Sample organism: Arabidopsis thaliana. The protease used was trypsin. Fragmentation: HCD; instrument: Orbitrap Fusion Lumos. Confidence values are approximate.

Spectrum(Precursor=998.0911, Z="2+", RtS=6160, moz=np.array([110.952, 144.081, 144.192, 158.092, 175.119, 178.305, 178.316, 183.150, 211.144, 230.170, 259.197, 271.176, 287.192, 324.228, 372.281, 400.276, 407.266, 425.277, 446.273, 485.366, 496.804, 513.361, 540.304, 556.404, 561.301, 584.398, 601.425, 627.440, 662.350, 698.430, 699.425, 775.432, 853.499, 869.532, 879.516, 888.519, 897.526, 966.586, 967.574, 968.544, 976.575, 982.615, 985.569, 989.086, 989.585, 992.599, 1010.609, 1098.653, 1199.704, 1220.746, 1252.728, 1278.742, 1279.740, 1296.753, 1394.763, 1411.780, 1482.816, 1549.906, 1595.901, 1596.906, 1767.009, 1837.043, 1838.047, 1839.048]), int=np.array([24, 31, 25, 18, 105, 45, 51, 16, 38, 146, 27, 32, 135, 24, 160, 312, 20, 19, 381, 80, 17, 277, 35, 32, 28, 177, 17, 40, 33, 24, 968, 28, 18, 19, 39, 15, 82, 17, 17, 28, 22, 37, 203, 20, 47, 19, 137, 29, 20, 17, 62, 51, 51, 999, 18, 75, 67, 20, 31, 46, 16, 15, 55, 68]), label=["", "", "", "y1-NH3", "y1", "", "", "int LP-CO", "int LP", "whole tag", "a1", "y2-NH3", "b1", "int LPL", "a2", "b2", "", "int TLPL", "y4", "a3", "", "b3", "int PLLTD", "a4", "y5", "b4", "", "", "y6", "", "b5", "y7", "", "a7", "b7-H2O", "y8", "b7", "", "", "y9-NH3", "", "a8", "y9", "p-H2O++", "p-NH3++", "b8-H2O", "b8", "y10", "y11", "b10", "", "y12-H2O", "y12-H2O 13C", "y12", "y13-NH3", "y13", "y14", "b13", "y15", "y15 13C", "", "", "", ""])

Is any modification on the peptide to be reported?
Yes; a TMT 6/10/11-plex tag on the N-terminus.

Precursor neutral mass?
By the relation M = (m/z − 1.00728) × 2, M is 1994.168 Da.

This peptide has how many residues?
17 amino acid residues.

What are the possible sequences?
[TMT6plex]-GLLADPTLPLLTDSALR
Chance of being right: 99%
Not ruled out: n/a